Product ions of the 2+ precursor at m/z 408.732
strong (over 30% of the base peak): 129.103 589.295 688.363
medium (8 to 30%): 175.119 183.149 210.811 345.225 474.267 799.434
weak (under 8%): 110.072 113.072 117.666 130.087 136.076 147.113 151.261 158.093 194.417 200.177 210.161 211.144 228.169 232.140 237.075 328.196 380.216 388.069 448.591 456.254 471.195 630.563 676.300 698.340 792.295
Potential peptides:
  KVDELGR (almost certain, 99%)
PTMs: none; Molecular formula: C34H61N11O12; Cleavages seen: 6 of 6; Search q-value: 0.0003; Residues whose order the peaks leave open: none
Ions assigned:
  175.119 y1 +R
  232.140 y2 +G
  345.225 y3 +L
  474.267 y4 +E
  589.295 y5 +D
  688.363 y6 +V
  228.169 b2 +KV
  158.093 y1-NH3
  328.196 y3-NH3
  456.254 y4-H2O
  210.161 b2-H2O
  211.144 b2-NH3
  200.177 a2

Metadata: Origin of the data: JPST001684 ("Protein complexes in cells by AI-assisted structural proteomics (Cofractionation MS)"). Organism: Bacillus subtilis subsp. subtilis str. 168. Proteolysis: trypsin. Mass spectrometer used: Q Exactive.